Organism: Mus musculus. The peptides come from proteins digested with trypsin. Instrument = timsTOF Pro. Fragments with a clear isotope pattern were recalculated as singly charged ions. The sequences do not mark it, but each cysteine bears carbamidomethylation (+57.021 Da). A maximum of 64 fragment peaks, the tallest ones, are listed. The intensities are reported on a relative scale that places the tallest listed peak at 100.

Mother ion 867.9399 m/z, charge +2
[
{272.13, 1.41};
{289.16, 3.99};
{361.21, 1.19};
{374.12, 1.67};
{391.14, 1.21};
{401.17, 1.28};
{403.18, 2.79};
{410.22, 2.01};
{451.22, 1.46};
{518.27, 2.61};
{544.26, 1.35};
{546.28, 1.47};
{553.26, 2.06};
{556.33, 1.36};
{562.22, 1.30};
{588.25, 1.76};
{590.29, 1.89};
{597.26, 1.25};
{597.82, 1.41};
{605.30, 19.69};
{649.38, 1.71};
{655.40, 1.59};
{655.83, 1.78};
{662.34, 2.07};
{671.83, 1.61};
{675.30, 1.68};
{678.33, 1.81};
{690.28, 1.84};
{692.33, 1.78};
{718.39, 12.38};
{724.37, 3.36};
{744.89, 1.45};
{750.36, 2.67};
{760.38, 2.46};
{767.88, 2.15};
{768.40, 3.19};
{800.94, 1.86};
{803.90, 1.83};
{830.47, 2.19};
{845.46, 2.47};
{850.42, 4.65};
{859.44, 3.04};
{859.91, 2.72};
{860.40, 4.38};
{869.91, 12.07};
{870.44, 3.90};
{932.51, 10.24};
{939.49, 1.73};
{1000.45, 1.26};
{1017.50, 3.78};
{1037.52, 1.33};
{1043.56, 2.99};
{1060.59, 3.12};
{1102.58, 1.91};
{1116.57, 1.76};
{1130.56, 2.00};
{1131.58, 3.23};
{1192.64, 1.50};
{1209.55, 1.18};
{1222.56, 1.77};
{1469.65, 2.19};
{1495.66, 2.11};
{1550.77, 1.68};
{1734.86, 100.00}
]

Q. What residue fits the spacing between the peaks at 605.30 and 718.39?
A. The match is leucine or isoleucine (L/I): gap 113.09, residue mass 113.08.

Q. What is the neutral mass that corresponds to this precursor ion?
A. 1733.865 Da, obtained as 2 × (m/z − 1.00728).

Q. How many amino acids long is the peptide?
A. 14 residues long.

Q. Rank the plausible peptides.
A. ISDDLMQK[hydroxyisobutyryl]ISTQNR
Chance of being right: 90%
Not ruled out: nothing close

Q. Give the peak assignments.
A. 272.13 y2-NH3, 289.16 y2, 518.27 y4, 544.26 b5, 605.30 y5, 675.30 b6, 718.39 y6, 767.88 y12^2, 859.44 precursor-NH3^2, 932.51 y7, 1000.45 b8-NH3, 1017.50 b8, 1043.56 y8-NH3, 1060.59 y8, 1102.58 a9, 1130.56 b9